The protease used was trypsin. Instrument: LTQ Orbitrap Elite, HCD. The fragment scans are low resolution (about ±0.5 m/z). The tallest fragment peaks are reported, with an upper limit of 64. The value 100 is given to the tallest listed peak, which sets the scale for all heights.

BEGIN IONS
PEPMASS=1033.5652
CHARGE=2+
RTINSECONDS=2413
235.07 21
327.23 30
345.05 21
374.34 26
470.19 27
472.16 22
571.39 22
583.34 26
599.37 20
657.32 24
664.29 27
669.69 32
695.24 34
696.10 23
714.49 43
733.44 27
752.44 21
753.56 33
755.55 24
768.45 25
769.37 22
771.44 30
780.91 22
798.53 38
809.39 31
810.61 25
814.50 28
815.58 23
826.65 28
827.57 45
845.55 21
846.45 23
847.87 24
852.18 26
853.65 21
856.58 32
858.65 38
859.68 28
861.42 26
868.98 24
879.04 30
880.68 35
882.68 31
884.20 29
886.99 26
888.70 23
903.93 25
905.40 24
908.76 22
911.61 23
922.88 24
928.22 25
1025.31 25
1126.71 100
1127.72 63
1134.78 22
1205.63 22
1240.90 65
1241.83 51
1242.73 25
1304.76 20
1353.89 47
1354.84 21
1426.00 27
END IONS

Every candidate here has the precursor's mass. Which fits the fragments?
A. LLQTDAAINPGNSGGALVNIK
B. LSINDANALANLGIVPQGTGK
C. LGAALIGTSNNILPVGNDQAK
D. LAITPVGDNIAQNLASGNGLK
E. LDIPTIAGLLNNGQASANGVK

LLQTDAAINPGNSGGALVNIK (A).

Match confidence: very high
Ions assigned:
ion	m/z
y3+	374.34
y6+	657.32
y7+	714.49
y8+	771.44
y9+	858.65
y12+	1126.71
y13+	1240.90
y14+	1353.89
y18++	856.58
b5+	571.39
b8+	826.65
y8-H2O+	753.56
a3+	327.23
a8+	798.53
y12+ M+1	1127.72
y13+ M+1	1241.83
y14+ M+1	1354.84